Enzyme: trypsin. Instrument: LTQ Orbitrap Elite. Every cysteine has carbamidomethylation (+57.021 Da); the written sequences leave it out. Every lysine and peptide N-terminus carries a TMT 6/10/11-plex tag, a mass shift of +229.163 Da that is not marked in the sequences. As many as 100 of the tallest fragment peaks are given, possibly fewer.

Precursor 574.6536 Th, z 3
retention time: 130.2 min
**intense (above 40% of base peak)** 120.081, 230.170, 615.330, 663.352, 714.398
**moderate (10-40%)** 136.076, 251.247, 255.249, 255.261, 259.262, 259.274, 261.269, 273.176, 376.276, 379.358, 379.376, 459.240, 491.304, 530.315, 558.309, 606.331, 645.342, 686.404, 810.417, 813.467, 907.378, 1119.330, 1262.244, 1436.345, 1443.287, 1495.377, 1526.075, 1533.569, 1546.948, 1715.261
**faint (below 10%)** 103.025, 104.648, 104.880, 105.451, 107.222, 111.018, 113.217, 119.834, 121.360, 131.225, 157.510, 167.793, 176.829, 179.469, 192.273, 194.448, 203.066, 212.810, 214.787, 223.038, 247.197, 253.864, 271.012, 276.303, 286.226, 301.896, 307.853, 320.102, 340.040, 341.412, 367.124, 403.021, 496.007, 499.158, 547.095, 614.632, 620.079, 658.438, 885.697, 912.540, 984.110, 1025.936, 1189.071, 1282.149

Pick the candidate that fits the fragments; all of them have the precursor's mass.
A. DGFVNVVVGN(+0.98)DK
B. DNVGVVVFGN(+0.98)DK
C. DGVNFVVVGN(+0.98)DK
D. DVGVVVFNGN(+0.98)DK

Choice B, DNVGVVVFGN(+0.98)DK. Matches (b and y ions) = 4 for A, 11 for B, 5 for C and 4 for D.

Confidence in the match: very strong, 99%
Ions assigned: y1 376.276 | y2 491.304 | y3 606.331 | y4 663.352 | y5 810.417 | b2 459.240 | b3 558.309 | b4 615.330 | b5 714.398 | b6 813.467 | b7 912.540 | y4-H2O 645.342 | a3 530.315 | a5 686.404 | imm(F) 120.081 | cleaved tag 230.170